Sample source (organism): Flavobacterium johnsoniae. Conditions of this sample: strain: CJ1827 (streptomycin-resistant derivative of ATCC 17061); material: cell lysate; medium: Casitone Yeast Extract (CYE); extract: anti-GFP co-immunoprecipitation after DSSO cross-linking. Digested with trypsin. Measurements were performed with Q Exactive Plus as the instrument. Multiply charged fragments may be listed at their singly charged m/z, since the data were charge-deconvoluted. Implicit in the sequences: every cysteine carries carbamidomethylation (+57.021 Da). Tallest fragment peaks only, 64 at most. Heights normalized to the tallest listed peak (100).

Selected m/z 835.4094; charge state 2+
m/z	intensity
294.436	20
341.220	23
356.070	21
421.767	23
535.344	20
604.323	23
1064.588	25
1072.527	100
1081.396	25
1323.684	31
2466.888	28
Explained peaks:
| m/z | ion |
|---|---|
| 341.220 | y3 +PPK |
| 1072.527 | y9 |
First choice: ISFSYPEQTEFPPK
Chance of being right: 60%
Observed mass: 1668.804 Da